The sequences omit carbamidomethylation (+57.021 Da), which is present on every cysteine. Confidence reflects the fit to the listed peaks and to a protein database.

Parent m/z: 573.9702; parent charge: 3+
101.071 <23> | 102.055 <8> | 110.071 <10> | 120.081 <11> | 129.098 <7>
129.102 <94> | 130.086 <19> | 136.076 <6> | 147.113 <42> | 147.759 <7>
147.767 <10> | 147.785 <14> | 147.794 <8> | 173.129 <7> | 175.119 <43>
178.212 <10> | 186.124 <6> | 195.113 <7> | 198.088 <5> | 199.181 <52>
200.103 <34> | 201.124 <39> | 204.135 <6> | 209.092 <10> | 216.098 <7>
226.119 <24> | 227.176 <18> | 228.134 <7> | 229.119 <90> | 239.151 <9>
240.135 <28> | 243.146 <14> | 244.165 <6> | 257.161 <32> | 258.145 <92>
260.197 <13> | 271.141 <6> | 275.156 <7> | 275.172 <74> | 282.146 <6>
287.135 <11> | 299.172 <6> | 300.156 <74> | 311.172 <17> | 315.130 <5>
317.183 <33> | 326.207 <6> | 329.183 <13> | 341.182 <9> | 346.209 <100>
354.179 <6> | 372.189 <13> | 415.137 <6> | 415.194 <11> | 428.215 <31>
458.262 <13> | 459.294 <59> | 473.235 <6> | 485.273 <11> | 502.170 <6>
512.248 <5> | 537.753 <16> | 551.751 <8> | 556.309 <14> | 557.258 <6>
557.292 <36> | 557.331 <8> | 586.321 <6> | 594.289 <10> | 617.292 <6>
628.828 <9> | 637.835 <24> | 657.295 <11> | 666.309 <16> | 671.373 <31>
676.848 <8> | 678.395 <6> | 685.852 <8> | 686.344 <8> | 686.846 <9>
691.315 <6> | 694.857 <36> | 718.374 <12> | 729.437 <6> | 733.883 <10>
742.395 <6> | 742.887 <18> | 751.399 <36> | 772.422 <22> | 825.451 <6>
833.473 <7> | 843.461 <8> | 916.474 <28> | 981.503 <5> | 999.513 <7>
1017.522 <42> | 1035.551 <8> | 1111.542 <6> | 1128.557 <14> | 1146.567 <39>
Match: unassigned

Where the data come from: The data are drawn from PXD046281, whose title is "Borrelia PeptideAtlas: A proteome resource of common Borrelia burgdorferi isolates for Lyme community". The sample is from Borreliella burgdorferi. Sample conditions: run type: fraction series; strain: B31-5A4; extract: total proteome, high pH reversed-phase fractionation; fraction: fraction 10.